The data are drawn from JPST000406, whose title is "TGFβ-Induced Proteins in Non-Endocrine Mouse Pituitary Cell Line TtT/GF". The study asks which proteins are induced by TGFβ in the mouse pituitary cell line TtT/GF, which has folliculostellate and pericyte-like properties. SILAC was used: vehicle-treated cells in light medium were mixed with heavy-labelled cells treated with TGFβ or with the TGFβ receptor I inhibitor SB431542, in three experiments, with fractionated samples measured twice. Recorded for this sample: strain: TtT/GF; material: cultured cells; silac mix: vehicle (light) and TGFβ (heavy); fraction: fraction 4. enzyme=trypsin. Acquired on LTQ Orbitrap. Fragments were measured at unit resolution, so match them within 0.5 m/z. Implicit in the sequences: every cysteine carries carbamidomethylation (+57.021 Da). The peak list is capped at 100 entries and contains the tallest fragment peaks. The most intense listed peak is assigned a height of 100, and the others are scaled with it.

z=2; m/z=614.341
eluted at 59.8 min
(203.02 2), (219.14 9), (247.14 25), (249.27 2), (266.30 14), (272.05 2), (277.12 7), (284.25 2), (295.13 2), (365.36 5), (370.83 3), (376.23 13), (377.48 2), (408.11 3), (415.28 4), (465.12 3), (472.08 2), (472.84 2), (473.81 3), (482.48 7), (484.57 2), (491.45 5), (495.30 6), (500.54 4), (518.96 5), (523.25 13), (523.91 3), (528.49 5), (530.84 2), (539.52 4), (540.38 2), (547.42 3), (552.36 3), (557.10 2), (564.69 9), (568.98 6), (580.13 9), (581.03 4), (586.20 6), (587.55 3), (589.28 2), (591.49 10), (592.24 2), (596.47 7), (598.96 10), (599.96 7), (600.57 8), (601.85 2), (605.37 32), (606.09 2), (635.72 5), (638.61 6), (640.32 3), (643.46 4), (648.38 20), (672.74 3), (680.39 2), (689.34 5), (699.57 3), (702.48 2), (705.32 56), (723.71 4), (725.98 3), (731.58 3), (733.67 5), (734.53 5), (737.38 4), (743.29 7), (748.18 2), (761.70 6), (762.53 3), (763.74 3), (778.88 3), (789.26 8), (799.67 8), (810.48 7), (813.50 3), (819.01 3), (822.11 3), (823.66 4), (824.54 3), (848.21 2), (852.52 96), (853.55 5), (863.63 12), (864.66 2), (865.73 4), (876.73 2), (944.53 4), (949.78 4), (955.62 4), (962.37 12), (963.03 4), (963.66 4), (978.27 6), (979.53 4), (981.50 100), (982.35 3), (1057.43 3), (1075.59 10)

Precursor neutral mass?
First m/z − 1.00728, then × 2: 1226.667 Da.

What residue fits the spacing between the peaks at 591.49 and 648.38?
The residue matching the gap of 56.89 is glycine (G), residue mass 57.02.

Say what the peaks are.
266.30 (y2), 365.36 (y3), 591.49 (y5), 648.38 (y6), 705.32 (y7), 852.52 (y8), 981.50 (y9), 564.69 (y10^2), 247.14 (b2), 376.23 (b3), 523.25 (b4), 580.13 (b5), 863.63 (b8), 962.37 (b9), 1075.59 (b10), 944.53 (b9-H2O), 219.14 (a2), 495.30 (a4), 605.37 (precursor-H2O^2), 581.03 (b5 isotope), 853.55 (y8 isotope), 864.66 (b8 isotope), 982.35 (y9 isotope)

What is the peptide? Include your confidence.
VFEFGGPEVLK[+6.0201] [confident]

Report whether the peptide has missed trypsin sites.
No site was missed.